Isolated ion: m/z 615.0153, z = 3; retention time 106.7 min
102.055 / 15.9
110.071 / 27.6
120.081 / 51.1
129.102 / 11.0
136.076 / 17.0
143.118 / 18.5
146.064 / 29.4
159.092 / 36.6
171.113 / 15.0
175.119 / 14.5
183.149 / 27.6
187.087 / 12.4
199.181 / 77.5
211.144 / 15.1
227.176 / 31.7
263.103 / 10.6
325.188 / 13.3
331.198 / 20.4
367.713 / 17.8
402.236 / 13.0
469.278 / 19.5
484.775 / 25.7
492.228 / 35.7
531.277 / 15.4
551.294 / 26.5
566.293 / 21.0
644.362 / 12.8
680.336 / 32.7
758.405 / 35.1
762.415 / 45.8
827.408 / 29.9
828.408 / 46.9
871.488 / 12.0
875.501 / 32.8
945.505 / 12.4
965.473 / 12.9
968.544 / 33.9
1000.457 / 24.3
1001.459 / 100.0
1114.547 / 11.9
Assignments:
immonium E: 102.055
immonium H: 110.071
y1-H2O: 129.102
internal PLN: 325.188
y3: 331.198
y4: 402.236
y9++: 484.775
y5: 531.277
b5: 566.293
y6: 644.362
y7: 758.405
b7: 762.415
y8: 871.488
b8: 875.501
y9: 968.544
Peptide call: LSLHDPVLPLNIEAPSK
Chance of being right: 99%
Molecular formula: C84H139N21O25
Theoretical neutral mass: 1842.0251 Da
Mass error: -0.6 ppm
Share of listed intensity explained: 32%
Precursor neutral mass: 1842.024 Da
Order taken from the database: L1-D5, P6-V7, P15-K17

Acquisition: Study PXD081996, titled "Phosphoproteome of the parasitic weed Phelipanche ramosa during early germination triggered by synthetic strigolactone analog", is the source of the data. Sample conditions: organism: Phelipanche ramosa; material: seeds. The peptides come from proteins digested with trypsin. Precursors were fragmented using HCD; instrument: Orbitrap Exploris 240.